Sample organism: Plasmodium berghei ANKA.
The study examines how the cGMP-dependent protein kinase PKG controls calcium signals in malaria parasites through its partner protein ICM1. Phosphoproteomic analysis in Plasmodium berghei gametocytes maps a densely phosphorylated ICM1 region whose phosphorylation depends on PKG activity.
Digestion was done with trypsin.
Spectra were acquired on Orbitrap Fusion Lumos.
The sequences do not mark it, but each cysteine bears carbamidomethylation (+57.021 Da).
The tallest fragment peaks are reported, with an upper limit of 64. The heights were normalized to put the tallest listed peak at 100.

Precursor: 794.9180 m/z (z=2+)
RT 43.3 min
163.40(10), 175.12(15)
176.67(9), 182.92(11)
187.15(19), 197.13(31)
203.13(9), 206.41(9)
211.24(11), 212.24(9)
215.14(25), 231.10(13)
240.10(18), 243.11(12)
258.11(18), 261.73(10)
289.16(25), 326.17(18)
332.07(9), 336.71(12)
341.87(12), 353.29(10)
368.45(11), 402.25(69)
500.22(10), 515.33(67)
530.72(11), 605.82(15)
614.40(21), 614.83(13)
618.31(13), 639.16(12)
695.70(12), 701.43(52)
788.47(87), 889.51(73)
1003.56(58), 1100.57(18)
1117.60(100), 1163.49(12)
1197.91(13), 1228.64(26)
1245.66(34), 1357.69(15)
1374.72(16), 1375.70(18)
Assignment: LTEQNNTSSVILNR, 0.99
Modified residues: none
Formula: C65H113N21O25
Matched intensity: 74%
Species: Plasmodium berghei
Peak annotations:
mz,ion
175.12,y1
187.15,a2
197.13,b2-H2O
215.14,b2
231.10,internal TE
240.10,internal EQ-H2O
243.11,internal QN
258.11,internal EQ
289.16,y2
326.17,b3-H2O
402.25,y3
515.33,y4
614.40,y5
614.83,y11-NH3^2+
701.43,y6
788.47,y7
889.51,y8
1003.56,y9
1100.57,y10-NH3
1117.60,y10
1228.64,y11-NH3
1245.66,y11